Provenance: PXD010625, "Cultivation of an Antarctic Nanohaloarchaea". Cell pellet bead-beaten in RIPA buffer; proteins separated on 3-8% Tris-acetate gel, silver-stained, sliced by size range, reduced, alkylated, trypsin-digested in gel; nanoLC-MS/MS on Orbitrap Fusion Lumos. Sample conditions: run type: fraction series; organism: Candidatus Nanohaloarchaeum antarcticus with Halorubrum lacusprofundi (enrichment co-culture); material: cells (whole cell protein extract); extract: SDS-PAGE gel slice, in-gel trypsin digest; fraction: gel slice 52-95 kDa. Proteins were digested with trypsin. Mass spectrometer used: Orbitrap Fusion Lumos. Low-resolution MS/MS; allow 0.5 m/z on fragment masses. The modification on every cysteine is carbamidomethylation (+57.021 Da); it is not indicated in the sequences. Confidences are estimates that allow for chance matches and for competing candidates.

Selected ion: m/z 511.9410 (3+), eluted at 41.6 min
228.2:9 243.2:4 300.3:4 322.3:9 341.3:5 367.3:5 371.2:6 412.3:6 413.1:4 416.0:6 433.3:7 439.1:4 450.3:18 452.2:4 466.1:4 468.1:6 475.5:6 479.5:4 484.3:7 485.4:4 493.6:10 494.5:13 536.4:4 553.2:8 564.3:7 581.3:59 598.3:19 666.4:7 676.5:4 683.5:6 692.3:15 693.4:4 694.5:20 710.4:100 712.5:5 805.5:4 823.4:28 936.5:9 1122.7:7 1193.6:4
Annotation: y5 (710.4); y4 (581.3); y6 (823.4); b7-NH3 (694.5); b6 or b11-H2O++ (598.3); y3 (450.3); y5-H2O (692.3); y2 (322.3); b2 (228.2); y7 (936.5); y3-NH3 (433.3); y9 (1122.7); y4-NH3 (564.3); b3 (341.3); y6-H2O (805.5); y10 (1193.6); b5-NH3 (452.2)
Suggested sequence: LNLAGELLEMQFR
Est. probability: 0.99
PTMs: none; Molecular formula: C68H112N18O20S; Monoisotopic mass: 1532.8021 Da; Precursor error: -0.6 ppm; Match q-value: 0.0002; Observed mass: 1532.801 Da; Residues whose order the peaks leave open: L1-N2, G5-E6, F12-R13